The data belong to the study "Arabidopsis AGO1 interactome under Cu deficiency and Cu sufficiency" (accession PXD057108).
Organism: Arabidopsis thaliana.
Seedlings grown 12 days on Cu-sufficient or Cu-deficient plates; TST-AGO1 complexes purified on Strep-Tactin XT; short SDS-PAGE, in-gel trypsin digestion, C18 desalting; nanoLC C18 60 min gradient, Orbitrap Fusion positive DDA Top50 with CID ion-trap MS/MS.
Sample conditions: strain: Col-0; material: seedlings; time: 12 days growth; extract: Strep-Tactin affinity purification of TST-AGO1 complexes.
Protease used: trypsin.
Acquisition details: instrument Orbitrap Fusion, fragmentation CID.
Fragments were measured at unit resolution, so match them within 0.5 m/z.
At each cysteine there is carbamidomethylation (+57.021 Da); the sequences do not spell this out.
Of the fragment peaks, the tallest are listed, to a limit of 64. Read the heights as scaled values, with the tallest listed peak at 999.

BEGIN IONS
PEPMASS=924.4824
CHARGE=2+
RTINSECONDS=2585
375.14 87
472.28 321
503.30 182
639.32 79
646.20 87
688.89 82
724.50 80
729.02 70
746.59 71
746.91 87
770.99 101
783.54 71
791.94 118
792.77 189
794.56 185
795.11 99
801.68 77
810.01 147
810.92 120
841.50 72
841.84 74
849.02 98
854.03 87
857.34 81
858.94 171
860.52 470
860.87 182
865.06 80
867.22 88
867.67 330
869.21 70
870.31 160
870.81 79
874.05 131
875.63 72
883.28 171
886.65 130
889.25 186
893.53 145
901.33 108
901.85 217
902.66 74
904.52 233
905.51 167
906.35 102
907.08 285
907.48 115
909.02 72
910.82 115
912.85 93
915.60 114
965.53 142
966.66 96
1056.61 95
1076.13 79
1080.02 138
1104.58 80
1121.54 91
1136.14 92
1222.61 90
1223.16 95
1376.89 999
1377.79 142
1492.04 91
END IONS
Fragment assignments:
503.30: y_4
965.53: y_8
1376.89: y_12
688.89: y_12(2+)
746.59: y_13(2+) +D
472.28: b_4
883.28: b_8
860.52: y_15(2+) or y_7-H2O
915.60: p-H2O(2+)
966.66: y_8 13C
1377.79: y_12 13C
Proposed peptides:
1. KLDDPENASFLDSIRK, probability 0.90
Chemical formula: C80H130N22O28; Explained intensity: 31%; Cleavages seen: 4 of 15; Order taken from the database: K1-D3, P5-A8, S9-D12, S13-K16